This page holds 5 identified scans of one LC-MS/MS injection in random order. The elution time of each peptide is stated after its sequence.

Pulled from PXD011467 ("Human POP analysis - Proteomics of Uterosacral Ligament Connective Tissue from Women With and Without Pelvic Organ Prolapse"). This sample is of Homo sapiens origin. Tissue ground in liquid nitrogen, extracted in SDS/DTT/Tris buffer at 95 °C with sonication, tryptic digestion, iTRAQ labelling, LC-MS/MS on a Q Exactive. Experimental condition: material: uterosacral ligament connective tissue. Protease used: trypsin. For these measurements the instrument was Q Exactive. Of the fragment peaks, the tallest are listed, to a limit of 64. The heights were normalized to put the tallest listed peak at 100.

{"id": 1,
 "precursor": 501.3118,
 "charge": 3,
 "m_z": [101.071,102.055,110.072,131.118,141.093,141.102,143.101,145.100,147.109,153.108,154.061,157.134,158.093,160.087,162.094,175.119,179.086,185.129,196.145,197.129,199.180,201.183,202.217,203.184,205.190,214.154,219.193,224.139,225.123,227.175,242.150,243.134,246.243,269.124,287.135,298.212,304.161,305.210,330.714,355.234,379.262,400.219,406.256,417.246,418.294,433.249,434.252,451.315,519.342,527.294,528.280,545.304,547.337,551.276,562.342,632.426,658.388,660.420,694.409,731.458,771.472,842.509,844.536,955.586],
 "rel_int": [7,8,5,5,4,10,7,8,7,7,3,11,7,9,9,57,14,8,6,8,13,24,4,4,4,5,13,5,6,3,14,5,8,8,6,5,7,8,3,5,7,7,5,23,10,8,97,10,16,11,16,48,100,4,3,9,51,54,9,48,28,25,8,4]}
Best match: (+304.21)-ELLALIQLER - very strong
Identified fragments: {"175.119": "y1", "304.161": "y2", "417.246": "y3", "545.304": "y4", "658.388": "y5", "771.472": "y6", "842.509": "y7", "955.586": "y8", "434.252": "b1", "547.337": "b2", "660.420": "b3", "731.458": "b4", "844.536": "b5", "158.093": "y1-NH3", "287.135": "y2-NH3", "400.219": "y3-NH3", "527.294": "y4-H2O", "528.280": "y4-NH3", "406.256": "a1", "519.342": "a2", "632.426": "a3", "157.134": "internal LA-CO", "185.129": "internal LA", "199.180": "internal LL-CO", "214.154": "internal IQ-CO", "225.123": "internal LE-H2O", "227.175": "internal LL", "242.150": "internal IQ", "243.134": "internal LE", "298.212": "internal LLA", "355.234": "internal LIQ", "101.071": "immonium Q", "102.055": "immonium E", "305.210": "whole tag"}
RT: 74.6 min

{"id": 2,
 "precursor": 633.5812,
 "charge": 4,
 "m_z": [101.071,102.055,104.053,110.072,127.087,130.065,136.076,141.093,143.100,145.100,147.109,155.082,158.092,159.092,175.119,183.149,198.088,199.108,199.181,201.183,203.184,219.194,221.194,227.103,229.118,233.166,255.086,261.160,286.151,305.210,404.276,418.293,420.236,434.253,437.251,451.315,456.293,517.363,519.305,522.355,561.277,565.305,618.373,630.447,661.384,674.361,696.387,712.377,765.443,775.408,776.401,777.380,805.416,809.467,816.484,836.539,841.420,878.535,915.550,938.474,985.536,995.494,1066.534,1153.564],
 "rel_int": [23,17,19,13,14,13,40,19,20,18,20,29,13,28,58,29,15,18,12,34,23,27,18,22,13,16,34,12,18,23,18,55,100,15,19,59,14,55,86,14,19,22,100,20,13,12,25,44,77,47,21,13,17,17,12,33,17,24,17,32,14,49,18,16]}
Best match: (+304.21)-DVVFLIDGSQSAGPEFQYVR - very strong
Identified fragments: {"175.119": "y1", "437.251": "y3", "565.305": "y4", "712.377": "y5", "841.420": "y6", "938.474": "y7", "995.494": "y8", "1066.534": "y9", "1153.564": "y10", "420.236": "b1", "519.305": "b2", "618.373": "b3", "765.443": "b4", "878.535": "b5", "158.092": "y1-NH3", "127.087": "internal GP-CO", "155.082": "internal GP", "199.108": "internal PE-CO", "227.103": "internal PE", "229.118": "internal ID", "233.166": "internal FL-CO", "261.160": "internal FL", "101.071": "immonium Q", "102.055": "immonium E", "136.076": "immonium Y", "305.210": "whole tag"}
RT: 72.1 min

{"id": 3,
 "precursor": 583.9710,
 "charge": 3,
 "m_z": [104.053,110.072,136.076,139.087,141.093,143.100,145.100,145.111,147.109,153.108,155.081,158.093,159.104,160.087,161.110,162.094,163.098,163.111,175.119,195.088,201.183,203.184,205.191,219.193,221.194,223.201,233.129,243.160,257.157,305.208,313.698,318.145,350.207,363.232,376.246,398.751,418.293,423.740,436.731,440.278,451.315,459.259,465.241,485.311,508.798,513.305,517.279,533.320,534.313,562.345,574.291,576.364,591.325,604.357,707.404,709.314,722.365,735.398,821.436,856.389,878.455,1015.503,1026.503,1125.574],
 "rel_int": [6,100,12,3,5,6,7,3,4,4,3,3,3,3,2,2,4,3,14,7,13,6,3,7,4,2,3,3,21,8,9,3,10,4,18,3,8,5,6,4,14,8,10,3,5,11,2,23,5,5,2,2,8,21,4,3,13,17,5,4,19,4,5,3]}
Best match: (+304.21)-IDAMHGVMGPYVR - very strong
Identified fragments: {"175.119": "y1", "534.313": "y4", "591.325": "y5", "722.365": "y6", "821.436": "y7", "878.455": "y8", "1015.503": "y9", "418.293": "b1", "533.320": "b2", "604.357": "b3", "735.398": "b4", "436.731": "b5++", "465.241": "b6++", "158.093": "y1-NH3", "257.157": "y2-NH3", "517.279": "y4-NH3", "574.291": "y5-NH3", "576.364": "a3", "707.404": "a4", "155.081": "internal GP", "195.088": "internal HG", "318.145": "internal GPY", "104.053": "immonium M", "110.072": "immonium H", "136.076": "immonium Y"}
RT: 50.4 min

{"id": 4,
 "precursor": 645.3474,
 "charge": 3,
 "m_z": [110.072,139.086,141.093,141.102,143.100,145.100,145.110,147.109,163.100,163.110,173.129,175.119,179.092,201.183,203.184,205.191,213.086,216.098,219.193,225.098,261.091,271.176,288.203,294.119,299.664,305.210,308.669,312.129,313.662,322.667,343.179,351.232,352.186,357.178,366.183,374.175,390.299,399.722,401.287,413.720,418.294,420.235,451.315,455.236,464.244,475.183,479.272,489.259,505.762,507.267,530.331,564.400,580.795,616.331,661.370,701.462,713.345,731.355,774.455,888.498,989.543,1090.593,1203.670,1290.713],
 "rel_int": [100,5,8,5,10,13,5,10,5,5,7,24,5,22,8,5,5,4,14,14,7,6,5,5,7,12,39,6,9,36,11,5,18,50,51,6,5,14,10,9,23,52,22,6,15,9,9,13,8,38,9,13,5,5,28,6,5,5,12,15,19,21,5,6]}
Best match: (+304.21)-DSHSLTTNIMEILR - very strong
Identified fragments: {"175.119": "y1", "288.203": "y2", "401.287": "y3", "530.331": "y4", "661.370": "y5", "774.455": "y6", "888.498": "y7", "989.543": "y8", "1090.593": "y9", "1203.670": "y10", "1290.713": "y11", "420.235": "b1", "507.267": "b2", "322.667": "b3++", "731.355": "b4", "366.183": "b4++", "580.795": "b8++", "271.176": "y2-NH3", "489.259": "b2-H2O", "313.662": "b3-H2O++", "713.345": "b4-H2O", "357.178": "b4-H2O++", "413.720": "b5-H2O++", "464.244": "b6-H2O++", "479.272": "a2", "616.331": "a3", "216.098": "internal TN", "225.098": "internal SH", "261.091": "internal ME", "294.119": "internal SHS-H2O", "312.129": "internal SHS", "374.175": "internal IME", "110.072": "immonium H"}
RT: 64.2 min

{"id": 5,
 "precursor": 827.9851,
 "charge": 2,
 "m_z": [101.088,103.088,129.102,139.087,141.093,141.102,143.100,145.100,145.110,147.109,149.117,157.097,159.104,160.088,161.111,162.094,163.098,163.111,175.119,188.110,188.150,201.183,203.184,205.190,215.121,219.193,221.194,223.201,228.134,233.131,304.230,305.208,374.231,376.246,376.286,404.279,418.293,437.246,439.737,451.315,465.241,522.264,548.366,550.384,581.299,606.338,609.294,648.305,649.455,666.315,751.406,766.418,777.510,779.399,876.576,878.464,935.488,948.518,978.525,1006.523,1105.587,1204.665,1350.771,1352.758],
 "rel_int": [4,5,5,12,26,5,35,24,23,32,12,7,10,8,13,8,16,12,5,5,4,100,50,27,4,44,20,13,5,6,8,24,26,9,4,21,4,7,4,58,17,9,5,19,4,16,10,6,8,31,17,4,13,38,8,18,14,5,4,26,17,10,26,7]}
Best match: (+304.21)-C(+57.02)GSGIVGAVVK(+304.21) - very strong
Identified fragments: {"451.315": "y1", "550.384": "y2", "649.455": "y3", "777.510": "y5", "876.576": "y6", "465.241": "b1", "522.264": "b2", "609.294": "b3", "666.315": "b4", "779.399": "b5", "878.464": "b6", "935.488": "b7", "1006.523": "b8", "1105.587": "b9", "1204.665": "b10", "648.305": "b4-H2O", "437.246": "a1", "581.299": "a3", "751.406": "a5", "978.525": "a8", "228.134": "internal VGA", "305.208": "whole tag"}
RT: 36.7 min